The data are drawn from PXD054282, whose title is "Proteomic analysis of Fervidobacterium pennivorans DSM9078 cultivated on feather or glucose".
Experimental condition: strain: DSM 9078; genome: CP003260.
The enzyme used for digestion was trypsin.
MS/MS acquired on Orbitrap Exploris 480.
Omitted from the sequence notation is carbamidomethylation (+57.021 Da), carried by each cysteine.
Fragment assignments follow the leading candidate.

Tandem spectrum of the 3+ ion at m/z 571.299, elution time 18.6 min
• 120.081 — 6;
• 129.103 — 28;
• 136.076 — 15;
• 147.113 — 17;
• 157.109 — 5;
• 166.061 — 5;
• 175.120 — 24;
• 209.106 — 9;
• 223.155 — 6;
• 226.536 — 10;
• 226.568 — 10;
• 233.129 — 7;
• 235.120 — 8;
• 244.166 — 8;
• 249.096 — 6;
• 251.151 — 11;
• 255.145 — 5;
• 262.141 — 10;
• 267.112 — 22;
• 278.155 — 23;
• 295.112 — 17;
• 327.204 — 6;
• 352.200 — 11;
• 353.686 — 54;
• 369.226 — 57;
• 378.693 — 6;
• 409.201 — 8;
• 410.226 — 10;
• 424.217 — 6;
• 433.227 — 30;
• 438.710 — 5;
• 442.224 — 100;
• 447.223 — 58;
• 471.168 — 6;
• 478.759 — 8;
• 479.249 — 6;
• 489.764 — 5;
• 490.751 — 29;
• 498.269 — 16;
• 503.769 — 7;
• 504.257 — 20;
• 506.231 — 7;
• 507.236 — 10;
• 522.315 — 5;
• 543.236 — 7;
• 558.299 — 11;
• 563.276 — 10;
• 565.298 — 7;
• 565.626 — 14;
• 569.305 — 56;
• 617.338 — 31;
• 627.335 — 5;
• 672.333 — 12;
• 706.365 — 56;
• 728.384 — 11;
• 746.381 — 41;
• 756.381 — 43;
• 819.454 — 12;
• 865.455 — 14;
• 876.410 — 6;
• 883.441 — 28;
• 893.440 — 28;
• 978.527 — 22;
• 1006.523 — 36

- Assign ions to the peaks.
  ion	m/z
y1 +R	175.120
y3 +PP	369.226
y4 +E	498.269
y5 +A	569.305
y6 +H	706.365
y6²⁺	353.686
y7 +L	819.454
y7²⁺	410.226
y8²⁺ +H	478.759
b5	627.335
b6 +E	756.381
b6²⁺	378.693
b7 +H	893.440
b7²⁺	447.223
b8 +L	1006.523
b8²⁺	503.769
b11²⁺ +HAE	672.333
y1-H2O	157.109
y2-NH3	255.145
y3-NH3	352.200
b7-NH3	876.410
b7-NH3²⁺	438.710
a6	728.384
a8	978.527
precursor-H2O³⁺	565.298
precursor-NH3³⁺	565.626
internal HA	209.106
internal IH-CO	223.155
internal EH-H2O	249.096
internal IH	251.151
internal EH	267.112
immonium Y	136.076

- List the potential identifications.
    RIHGYEHLHAEPPR, probability 0.99

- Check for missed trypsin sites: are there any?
  Yes; the enzyme missed 1, after R1.

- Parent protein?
  Phenylalanine--tRNA ligase beta subunit (pheT, H9UCZ5), residues 460 to 473.

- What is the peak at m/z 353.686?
  The peak at m/z 353.686 is the ion y6²⁺, which here means the last 6 residues (HAEPPR), charge 2+.

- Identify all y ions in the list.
  y1, y3, y4, y5, y6, y7 and y8.